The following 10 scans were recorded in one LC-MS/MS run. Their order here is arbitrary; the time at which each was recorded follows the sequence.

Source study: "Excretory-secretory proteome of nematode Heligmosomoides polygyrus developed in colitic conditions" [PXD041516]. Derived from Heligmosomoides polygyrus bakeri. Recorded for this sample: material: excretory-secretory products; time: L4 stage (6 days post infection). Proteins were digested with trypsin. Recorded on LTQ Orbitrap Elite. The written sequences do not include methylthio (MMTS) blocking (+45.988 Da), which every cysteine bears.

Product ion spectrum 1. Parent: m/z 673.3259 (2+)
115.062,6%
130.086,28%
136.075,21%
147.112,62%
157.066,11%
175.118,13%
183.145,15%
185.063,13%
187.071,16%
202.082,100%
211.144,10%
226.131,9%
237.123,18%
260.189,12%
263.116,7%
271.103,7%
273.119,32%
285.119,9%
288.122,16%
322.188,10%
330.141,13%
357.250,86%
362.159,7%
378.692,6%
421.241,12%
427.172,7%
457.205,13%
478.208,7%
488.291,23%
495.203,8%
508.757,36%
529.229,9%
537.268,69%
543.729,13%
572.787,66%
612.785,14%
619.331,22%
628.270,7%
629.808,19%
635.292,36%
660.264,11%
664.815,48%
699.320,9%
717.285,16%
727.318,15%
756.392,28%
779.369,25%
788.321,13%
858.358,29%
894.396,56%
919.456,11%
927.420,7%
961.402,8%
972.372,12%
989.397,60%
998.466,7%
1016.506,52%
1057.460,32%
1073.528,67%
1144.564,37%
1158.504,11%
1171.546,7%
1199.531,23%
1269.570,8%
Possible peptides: {"SNAGPYHMMPIK": 0.99}
Fragment matches: y1 = 147.112; y3 = 357.250; y4 = 488.291; y5 = 619.331; y6 = 756.392; y7 = 919.456; y8 = 1016.506; y8++ = 508.757; y9 = 1073.528; y9++ = 537.268; y10 = 1144.564; y10++ = 572.787; y11++ = 629.808; b2 = 202.082; b3 = 273.119; b4 = 330.141; b7 = 727.318; b8 = 858.358; b9 = 989.397; b9++ = 495.203; b10++ = 543.729; b11 = 1199.531; y1-NH3 = 130.086; b9-NH3 = 972.372; a7 = 699.320; a9 = 961.402; a11 = 1171.546; precursor-NH3++ = 664.815; internal-PI = 211.144; internal-PYHMM = 660.264; Y immonium = 136.075
tR = 70.0 min

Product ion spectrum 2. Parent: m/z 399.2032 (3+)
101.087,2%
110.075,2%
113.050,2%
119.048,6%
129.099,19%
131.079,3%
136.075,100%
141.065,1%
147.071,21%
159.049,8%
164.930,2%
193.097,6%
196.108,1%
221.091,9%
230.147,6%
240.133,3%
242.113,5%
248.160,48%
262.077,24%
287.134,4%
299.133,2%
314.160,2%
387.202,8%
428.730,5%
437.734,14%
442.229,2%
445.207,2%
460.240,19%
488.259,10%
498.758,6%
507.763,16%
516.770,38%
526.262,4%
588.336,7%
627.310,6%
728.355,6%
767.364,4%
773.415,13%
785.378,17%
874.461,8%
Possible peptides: {"YGTTGQKPDTK": 0.99}
Fragment matches: y2 = 248.160; y4 = 460.240; y5 = 588.336; y7 = 773.415; y8 = 874.461; y8++ = 437.734; y9++ = 488.259; y10++ = 516.770; b2 = 221.091; y2-H2O = 230.147; y4-H2O = 442.229; y8-H2O++ = 428.730; y10-H2O++ = 507.763; a2 = 193.097; internal-TGQ = 287.134; Y immonium = 136.075
tR = 25.6 min

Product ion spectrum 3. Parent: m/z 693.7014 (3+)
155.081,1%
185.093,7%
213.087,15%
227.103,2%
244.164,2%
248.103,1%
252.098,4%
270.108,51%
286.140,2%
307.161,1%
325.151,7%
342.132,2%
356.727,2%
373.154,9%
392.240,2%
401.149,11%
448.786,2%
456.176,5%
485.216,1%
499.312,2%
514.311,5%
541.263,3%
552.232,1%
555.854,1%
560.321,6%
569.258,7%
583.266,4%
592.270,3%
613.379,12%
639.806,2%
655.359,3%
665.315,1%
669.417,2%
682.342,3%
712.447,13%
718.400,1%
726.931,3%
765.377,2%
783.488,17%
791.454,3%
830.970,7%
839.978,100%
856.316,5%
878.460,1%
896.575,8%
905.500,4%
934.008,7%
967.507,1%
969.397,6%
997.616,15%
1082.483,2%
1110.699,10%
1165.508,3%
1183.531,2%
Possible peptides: {"DPGMPEDNILTLAVVNRPK": 0.99}
Fragment matches: y2 = 244.164; y4 = 514.311; y5 = 613.379; y6 = 712.447; y6++ = 356.727; y7 = 783.488; y8 = 896.575; y8++ = 448.786; y9 = 997.616; y9++ = 499.312; y10 = 1110.699; y10++ = 555.854; y12++ = 669.417; y13++ = 726.931; y14++ = 791.454; y15++ = 839.978; y16++ = 905.500; y17++ = 934.008; y18+++ = 655.359; b2 = 213.087; b3 = 270.108; b4 = 401.149; b8 = 856.316; b9 = 969.397; b10 = 1082.483; b11 = 1183.531; y15-H2O++ = 830.970; b3-H2O = 252.098; a2 = 185.093; a4 = 373.154; internal-PG = 155.081; internal-PE = 227.103; internal-PED = 342.132; internal-PEDN = 456.176; internal-PEDNI = 569.258; internal-PEDNIL = 682.342
tR = 119.3 min

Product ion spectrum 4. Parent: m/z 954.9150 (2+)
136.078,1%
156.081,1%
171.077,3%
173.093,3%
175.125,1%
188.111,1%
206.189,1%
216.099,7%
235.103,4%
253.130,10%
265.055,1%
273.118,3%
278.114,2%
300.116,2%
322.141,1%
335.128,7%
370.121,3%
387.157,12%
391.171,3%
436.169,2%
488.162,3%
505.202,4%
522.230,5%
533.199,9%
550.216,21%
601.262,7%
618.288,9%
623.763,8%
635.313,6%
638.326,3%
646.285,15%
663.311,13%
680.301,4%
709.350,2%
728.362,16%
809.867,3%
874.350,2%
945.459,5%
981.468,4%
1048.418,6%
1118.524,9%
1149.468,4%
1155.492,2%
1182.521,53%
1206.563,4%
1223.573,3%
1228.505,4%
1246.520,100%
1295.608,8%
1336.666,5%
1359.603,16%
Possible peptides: {"NTGNYLPTSSNM[+15.9949]QYM[+15.9949]R": 0.99}
Fragment matches: y6 = 874.350; y8 = 1048.418; y9 = 1149.468; y10 = 1246.520; y10++ = 623.763; y11 = 1359.603; y11++ = 680.301; b2 = 216.099; b3 = 273.118; b4 = 387.157; b5 = 550.216; b6 = 663.311; y10-CH4SO = 1182.521; y10-H2O = 1228.505; y11-CH4SO = 1295.608; y13-H2O++ = 809.867; b5-NH3 = 533.199; b6-NH3 = 646.285; a5 = 522.230; a6 = 635.313; internal-NY = 278.114; Y immonium = 136.078
tR = 60.1 min

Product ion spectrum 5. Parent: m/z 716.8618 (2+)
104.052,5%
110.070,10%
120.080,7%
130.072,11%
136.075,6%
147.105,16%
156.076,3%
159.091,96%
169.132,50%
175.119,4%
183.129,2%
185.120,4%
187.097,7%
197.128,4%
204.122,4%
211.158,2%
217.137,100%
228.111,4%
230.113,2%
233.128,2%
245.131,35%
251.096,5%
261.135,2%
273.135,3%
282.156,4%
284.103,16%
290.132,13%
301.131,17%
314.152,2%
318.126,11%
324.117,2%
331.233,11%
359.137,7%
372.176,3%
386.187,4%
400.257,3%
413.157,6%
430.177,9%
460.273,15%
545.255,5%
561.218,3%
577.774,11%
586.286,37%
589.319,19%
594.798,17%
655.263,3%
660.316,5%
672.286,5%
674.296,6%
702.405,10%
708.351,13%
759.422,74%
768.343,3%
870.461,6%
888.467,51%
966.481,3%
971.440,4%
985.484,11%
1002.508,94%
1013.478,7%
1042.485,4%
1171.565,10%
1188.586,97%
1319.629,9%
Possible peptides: {"LMWNEGLEEIAK": 0.99}
Fragment matches: y3 = 331.233; y4 = 460.273; y5 = 589.319; y6 = 702.405; y7 = 759.422; y8 = 888.467; y9 = 1002.508; y10 = 1188.586; y10++ = 594.798; y11 = 1319.629; y11++ = 660.316; b2 = 245.131; b4 = 545.255; b5 = 674.296; y8-H2O = 870.461; y9-NH3 = 985.484; y10-NH3 = 1171.565; y10-NH3++ = 586.286; a2 = 217.137; precursor-NH3++ = 708.351; internal-WN-CO = 273.135; internal-MW-CO = 290.132; internal-WN = 301.131; internal-MW = 318.126; internal-LEE = 372.176; M immonium = 104.052; W immonium = 159.091
tR = 116.1 min

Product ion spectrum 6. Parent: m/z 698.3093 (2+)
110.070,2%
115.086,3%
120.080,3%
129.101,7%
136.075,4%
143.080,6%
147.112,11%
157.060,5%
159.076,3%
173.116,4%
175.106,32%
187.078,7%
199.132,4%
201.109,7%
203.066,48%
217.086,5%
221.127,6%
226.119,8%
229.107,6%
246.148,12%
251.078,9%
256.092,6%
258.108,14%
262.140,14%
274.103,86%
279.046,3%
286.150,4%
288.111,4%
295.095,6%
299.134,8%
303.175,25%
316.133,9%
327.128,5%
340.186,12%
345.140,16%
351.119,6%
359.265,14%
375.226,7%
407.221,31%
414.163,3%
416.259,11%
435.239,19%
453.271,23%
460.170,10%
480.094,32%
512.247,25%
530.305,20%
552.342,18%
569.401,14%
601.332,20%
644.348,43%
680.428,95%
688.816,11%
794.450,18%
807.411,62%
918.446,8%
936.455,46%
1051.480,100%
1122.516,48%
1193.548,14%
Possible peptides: {"SDAADEYNNIQR": 0.99}
Fragment matches: y2 = 303.175; y3 = 416.259; y4 = 530.305; y5 = 644.348; y6 = 807.411; y7 = 936.455; y8 = 1051.480; y9 = 1122.516; y10 = 1193.548; b2 = 203.066; b3 = 274.103; b4 = 345.140; b5 = 460.170; y2-NH3 = 286.150; y7-H2O = 918.446; b3-H2O = 256.092; b4-H2O = 327.128; internal-AA-CO = 115.086; internal-AA = 143.080; internal-DAA = 258.108; Y immonium = 136.075
tR = 45.9 min

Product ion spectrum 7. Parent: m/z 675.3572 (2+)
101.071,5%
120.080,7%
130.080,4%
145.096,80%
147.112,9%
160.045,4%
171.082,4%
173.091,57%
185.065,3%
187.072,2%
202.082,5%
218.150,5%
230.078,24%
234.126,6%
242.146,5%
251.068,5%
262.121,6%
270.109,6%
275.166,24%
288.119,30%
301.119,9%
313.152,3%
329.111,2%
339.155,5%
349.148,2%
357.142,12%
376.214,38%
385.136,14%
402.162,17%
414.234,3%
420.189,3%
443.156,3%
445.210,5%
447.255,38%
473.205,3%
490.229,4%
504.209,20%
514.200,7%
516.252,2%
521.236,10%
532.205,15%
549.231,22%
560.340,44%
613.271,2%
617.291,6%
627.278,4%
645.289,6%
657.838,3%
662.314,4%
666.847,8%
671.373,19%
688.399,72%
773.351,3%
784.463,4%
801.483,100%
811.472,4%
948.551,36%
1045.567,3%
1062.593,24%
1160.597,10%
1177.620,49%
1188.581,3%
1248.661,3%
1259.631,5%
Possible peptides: {"TADNFLQLATGAK": 0.99}
Fragment matches: y1 = 147.112; y2 = 218.150; y5 = 447.255; y6 = 560.340; y7 = 688.399; y8 = 801.483; y9 = 948.551; y10 = 1062.593; y11 = 1177.620; y12 = 1248.661; b2 = 173.091; b3 = 288.119; b4 = 402.162; b5 = 549.231; b6 = 662.314; y7-NH3 = 671.373; y8-NH3 = 784.463; y10-NH3 = 1045.567; y11-NH3 = 1160.597; b3-H2O = 270.109; b4-NH3 = 385.136; b5-NH3 = 532.205; b6-NH3 = 645.289; b7-NH3 = 773.351; a2 = 145.096; a5 = 521.236; precursor-NH3++ = 666.847; internal-AD = 187.072; internal-DN-CO = 202.082; internal-DN = 230.078; internal-QLAT = 414.234; internal-DNFL = 490.229; Q immonium = 101.071; F immonium = 120.080
tR = 106.0 min

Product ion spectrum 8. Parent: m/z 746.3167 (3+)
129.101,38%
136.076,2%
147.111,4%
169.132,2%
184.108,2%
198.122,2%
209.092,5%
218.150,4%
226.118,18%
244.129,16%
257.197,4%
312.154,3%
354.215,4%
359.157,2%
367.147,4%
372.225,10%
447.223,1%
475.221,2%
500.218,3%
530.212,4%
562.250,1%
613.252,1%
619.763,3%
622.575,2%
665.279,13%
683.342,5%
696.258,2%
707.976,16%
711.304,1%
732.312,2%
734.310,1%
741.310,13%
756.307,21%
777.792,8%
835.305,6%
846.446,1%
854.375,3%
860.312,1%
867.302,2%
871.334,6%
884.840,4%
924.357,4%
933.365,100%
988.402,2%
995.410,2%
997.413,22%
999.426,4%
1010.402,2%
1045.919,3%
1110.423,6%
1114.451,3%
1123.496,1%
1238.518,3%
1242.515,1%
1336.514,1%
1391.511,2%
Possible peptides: {"DKKPVDYCQDKDPEYCAK": 0.99}
Fragment matches: y1 = 147.111; y2 = 218.150; y3 = 367.147; y4 = 530.212; y6 = 756.307; y7 = 871.334; y8 = 999.426; y8++ = 500.218; y9 = 1114.451; y10 = 1242.515; y11 = 1391.511; y11++ = 696.258; y12++ = 777.792; y13++ = 835.305; y14++ = 884.840; y15++ = 933.365; y15+++ = 622.575; y16++ = 997.413; y16+++ = 665.279; y17+++ = 707.976; b2 = 244.129; b3 = 372.225; b9 = 1123.496; b9++ = 562.250; b10 = 1238.518; b10++ = 619.763; b14++ = 854.375; b16++ = 1010.402; b17++ = 1045.919; y1-H2O = 129.101; y10-NH3++ = 613.252; y15-H2O++ = 924.357; y16-H2O++ = 988.402; b2-H2O = 226.118; b3-H2O = 354.215; b12-H2O++ = 732.312; internal-KK = 257.197; internal-PVD = 312.154; internal-DKD = 359.157; internal-PVDY = 475.221; Y immonium = 136.076
tR = 74.8 min

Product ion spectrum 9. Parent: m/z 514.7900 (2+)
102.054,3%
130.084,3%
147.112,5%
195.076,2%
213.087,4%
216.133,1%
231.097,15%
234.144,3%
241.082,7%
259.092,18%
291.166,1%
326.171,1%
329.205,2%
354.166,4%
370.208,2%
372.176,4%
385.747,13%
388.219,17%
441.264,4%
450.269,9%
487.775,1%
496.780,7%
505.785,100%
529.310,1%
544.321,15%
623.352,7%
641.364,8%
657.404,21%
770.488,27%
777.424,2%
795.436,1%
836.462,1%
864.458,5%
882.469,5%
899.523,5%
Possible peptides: {"EELLRPGSK": 0.99}
Fragment matches: y1 = 147.112; y2 = 234.144; y3 = 291.166; y4 = 388.219; y5 = 544.321; y6 = 657.404; y6++ = 329.205; y7 = 770.488; y7++ = 385.747; y8 = 899.523; y8++ = 450.269; b2 = 259.092; b3 = 372.176; b5 = 641.364; b7 = 795.436; b8 = 882.469; y1-NH3 = 130.084; y2-H2O = 216.133; y4-H2O = 370.208; y8-H2O++ = 441.264; b2-H2O = 241.082; b3-H2O = 354.166; b5-H2O = 623.352; b7-H2O = 777.424; b8-H2O = 864.458; a1 = 102.054; a2 = 231.097; precursor-H2O++ = 505.785
tR = 40.1 min

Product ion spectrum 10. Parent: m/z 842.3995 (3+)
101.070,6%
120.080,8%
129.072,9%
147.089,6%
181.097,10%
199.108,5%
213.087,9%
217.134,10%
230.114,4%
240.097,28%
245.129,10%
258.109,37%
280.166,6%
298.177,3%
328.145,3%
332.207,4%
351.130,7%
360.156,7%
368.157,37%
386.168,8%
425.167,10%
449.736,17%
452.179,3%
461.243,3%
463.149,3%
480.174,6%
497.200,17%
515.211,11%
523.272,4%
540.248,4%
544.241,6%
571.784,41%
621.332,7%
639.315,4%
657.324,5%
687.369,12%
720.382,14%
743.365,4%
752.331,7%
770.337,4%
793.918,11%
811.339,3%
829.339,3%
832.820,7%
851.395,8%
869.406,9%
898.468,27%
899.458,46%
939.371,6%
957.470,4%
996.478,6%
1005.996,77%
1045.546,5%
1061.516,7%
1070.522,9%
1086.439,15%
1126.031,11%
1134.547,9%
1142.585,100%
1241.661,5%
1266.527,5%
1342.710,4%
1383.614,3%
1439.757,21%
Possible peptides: {"EQQEPDPDFPTVPFPNPEEGKK": 0.99}
Fragment matches: y6 = 687.369; y8 = 898.468; y8++ = 449.736; y9++ = 523.272; y10 = 1142.585; y11 = 1241.661; y11++ = 621.332; y12 = 1342.710; y13 = 1439.757; y13++ = 720.382; y14++ = 793.918; y17++ = 957.470; y18++ = 1005.996; y19++ = 1070.522; y20++ = 1134.547; b2 = 258.109; b3 = 386.168; b4 = 515.211; b8 = 939.371; b9 = 1086.439; b12 = 1383.614; y19-H2O++ = 1061.516; y20-NH3++ = 1126.031; b2-H2O = 240.097; b3-H2O = 368.157; b4-H2O = 497.200; b11-H2O = 1266.527; a2 = 230.114; internal-PT-H2O = 181.097; internal-PT = 199.108; internal-PD = 213.087; internal-FP-CO = 217.134; internal-FP = 245.129; internal-PTV-H2O = 280.166; internal-PTV = 298.177; internal-PDF = 360.156; internal-PDPD = 425.167; internal-PDFPTV = 657.324; Q immonium = 101.070; F immonium = 120.080
tR = 104.8 min